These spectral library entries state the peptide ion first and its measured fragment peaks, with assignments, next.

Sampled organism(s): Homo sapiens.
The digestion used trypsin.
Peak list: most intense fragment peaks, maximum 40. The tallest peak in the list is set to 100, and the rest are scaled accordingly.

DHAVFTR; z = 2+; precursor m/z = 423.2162
209.102 3 internal HA
218.056 2
225.095 4 a2
225.101 3
235.081 7 b2-H2O
236.062 5
242.114 3
253.093 21 b2
259.140 5 y2-NH3
276.164 2 y2
306.119 10 b3-H2O
318.182 2 internal AVF
324.127 8 b3
324.136 9
345.180 4
365.704 6 y6++
388.236 2
406.206 10 y3-NH3
487.268 3
491.245 2
491.277 2
499.257 3
502.285 8
504.274 4
516.283 4
516.296 3
522.303 57 y4
552.254 3 b5-H2O
575.332 3 y5-H2O
576.310 3 y5-NH3
593.341 100 y5
594.319 3
603.319 12
634.295 3
660.337 3
688.408 4
744.342 8
749.330 3
826.445 5
845.428 8 precursor
Certainty: 98%